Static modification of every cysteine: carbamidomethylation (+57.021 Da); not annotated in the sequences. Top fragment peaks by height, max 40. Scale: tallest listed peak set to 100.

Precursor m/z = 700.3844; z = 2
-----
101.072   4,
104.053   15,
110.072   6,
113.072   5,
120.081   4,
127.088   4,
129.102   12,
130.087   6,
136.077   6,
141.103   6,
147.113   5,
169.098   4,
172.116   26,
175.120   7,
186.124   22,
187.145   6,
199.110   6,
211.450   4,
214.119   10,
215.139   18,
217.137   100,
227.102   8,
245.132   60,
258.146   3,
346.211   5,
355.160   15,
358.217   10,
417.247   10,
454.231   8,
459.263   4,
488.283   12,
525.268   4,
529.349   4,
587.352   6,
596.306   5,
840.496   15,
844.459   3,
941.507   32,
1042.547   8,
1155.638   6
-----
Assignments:
101.07: imm Q
104.05: imm M
129.10: y1-H2O
130.09: y1-NH3
147.11: y1
187.15: internal-LT-CO
199.11: internal-TP
214.12: internal-AAA
215.14: internal-LT
217.14: a2
227.10: internal-PE
245.13: b2
258.15: y2-NH3
346.21: y3
355.16: internal-PEQ
358.22: b3
417.25: y4
454.23: internal-PEQV
459.26: b4
488.28: y5
525.27: internal-PEQVA
587.35: y6
596.31: internal-PEQVAA
844.46: y8
941.51: y9
1042.55: y10
1155.64: y11
Suggested sequence: MILTPEQVAAAQK
Confidence in the match: 0.99
Modifications: none
Elemental formula: C61H106N16O19S
Theoretical neutral mass: 1398.7541 Da
Mass error: +0.1 ppm
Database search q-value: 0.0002
Protein match: Phasin (phaP1, Q0KBV4)
Location: 1-13
Species: Cupriavidus necator

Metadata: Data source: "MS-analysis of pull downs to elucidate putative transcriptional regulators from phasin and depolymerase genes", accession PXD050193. Sample from Cupriavidus necator H16. The sample: strain: Re2058/pCB113 (derived from H16); material: promoter pull-down eluate from crude protein extract; medium: mineral salts medium with canola oil and urea; treatment: promoter DNA pull-down. Protein cleavage by trypsin. MS instrument: Q Exactive HF. Peaks come from MaxQuant's processed lists, in which most multiply charged fragments are given as 1+.